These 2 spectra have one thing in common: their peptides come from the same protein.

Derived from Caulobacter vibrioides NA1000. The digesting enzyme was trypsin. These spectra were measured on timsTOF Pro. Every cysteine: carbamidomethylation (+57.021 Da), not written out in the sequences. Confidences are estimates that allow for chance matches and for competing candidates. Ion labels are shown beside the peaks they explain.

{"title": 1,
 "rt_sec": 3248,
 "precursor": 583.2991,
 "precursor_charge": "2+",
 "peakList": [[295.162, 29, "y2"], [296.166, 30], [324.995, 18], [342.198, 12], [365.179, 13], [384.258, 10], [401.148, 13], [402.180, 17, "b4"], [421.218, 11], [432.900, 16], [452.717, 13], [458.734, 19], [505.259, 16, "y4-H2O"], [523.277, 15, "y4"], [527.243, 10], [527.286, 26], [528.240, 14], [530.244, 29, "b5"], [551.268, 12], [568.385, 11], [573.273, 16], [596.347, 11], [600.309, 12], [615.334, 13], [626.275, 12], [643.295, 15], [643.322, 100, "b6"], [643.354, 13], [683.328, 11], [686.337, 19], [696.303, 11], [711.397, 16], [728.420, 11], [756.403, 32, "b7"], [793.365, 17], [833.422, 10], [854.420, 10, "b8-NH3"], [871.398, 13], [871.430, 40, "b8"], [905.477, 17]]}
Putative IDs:
1) ACLGQLIDLY (prob. 98%)

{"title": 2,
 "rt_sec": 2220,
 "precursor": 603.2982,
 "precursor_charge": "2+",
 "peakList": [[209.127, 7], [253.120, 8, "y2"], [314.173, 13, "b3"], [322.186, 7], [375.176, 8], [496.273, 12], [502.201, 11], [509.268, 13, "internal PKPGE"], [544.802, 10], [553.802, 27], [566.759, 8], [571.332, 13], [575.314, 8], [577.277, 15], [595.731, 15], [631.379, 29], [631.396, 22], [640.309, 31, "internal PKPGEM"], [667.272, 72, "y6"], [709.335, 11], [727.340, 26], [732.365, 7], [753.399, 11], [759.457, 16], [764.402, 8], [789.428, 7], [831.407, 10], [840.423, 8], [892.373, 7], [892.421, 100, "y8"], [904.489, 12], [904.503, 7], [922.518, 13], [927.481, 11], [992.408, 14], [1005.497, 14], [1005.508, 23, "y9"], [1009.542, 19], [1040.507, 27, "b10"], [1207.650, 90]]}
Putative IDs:
1) AELPKPGEMSF (prob. 99%)

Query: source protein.
UTP--glucose-1-phosphate uridylyltransferase (CCNA_03752, A0A0H3CCD6).

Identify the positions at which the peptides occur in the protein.
AELPKPGEMSF (99-109), ACLGQLIDLY (148-157).

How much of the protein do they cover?
Of the 298 residues in the protein, the peptides cover 21, or 7%.